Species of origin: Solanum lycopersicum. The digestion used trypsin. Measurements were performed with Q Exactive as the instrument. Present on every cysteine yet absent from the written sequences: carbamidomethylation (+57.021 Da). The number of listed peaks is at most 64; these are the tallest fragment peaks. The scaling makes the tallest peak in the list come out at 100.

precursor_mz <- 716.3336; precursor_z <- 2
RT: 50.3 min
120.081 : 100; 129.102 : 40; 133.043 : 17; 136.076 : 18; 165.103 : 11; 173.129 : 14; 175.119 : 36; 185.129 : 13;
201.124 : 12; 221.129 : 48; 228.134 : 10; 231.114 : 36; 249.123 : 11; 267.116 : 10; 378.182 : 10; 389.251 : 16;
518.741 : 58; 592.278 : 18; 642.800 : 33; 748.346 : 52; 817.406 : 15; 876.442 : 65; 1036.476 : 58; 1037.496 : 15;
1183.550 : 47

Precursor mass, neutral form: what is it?
That works out to 1430.653 Da: (m/z − 1.00728) × 2.

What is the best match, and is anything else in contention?
FTFCKDEDTLR - 99%

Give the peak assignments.
immonium F 120.081
immonium C(cam) 133.043
y1 175.119
a2 221.129
b2-H2O 231.114
b2 249.123
b3-H2O 378.182
y3 389.251
y8 2+ 518.741
y9 2+ 592.278
y10 2+ 642.800
y6 748.346
y7 876.442
y8 1036.476
y9 1183.550

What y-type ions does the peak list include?
y1, y3, y6, y7, y8, y9 and y10.

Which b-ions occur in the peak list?
b2.